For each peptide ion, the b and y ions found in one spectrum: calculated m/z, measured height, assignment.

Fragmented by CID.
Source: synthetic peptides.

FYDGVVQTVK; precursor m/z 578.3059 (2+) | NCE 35
246.181, int 20 (y2)
311.139, int 290 (b2)
347.229, int 100 (y3)
426.166, int 210 (b3)
475.287, int 150 (y4)
483.187, int 40 (b4)
504.772, int 20 (y9 2+)
574.356, int 40 (y5)
673.424, int 60 (y6)
681.324, int 80 (b6)
730.446, int 240 (y7)
809.383, int 40 (b7)
845.473, int 1000 (y8)
910.430, int 20 (b8)
1008.536, int 40 (y9)
1009.499, int 60 (b9)

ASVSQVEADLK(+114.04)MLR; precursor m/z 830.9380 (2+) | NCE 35
288.203, int 70 (y2)
345.177, int 30 (b4)
419.243, int 330 (y3)
473.235, int 70 (b5)
545.290, int 10 (y8 2+)
572.304, int 110 (b6)
594.824, int 50 (y9 2+)
658.853, int 30 (y10 2+)
661.381, int 360 (y4)
687.340, int 10 (b12 2+)
701.346, int 70 (b7)
702.369, int 320 (y11 2+)
743.882, int 20 (b13 2+)
751.903, int 120 (y12 2+)
772.384, int 60 (b8)
774.465, int 650 (y5)
795.419, int 50 (y13 2+)
887.411, int 90 (b9)
889.492, int 380 (y6)
960.530, int 540 (y7)
1000.495, int 80 (b10)
1089.572, int 1000 (y8)
1188.641, int 500 (y9)
1242.632, int 140 (b11)
1316.699, int 80 (y10)
1373.673, int 40 (b12)
1403.731, int 60 (y11)
1486.757, int 120 (b13)

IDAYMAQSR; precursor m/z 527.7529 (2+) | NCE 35
175.119, int 20 (y1)
229.118, int 360 (b2)
262.151, int 130 (y2)
300.155, int 220 (b3)
390.210, int 240 (y3)
413.697, int 80 (y7 2+)
461.247, int 740 (y4)
463.219, int 230 (b4)
471.211, int 20 (y8 2+)
592.287, int 1000 (y5)
594.259, int 240 (b5)
665.296, int 110 (b6)
755.350, int 460 (y6)
793.355, int 100 (b7)
826.388, int 720 (y7)
880.387, int 20 (b8)
941.415, int 150 (y8)

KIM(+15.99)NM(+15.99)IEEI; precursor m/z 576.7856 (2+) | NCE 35
242.186, int 25 (b2)
261.145, int 136 (y2)
325.654, int 25 (b5 2+)
389.222, int 123 (b3)
390.187, int 74 (y3)
446.717, int 284 (b7 2+)
503.271, int 111 (y4)
511.238, int 1000 (b8 2+)
650.300, int 62 (b5)
763.384, int 161 (b6)
764.349, int 123 (y6)
892.427, int 531 (b7)
911.385, int 12 (y7)
1021.469, int 235 (b8)

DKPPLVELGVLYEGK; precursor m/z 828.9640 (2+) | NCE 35
496.240, int 10 (y4)
609.324, int 10 (y5)
650.387, int 10 (b6)
658.877, int 10 (y12 2+)
707.403, int 1000 (y13 2+)
765.414, int 30 (y7)
771.451, int 70 (y14 2+)
878.498, int 20 (y8)
1007.541, int 40 (y9)
1106.609, int 30 (y10)
1161.688, int 10 (b11)
1316.746, int 60 (y12)
1413.799, int 90 (y13)
1453.794, int 20 (b13)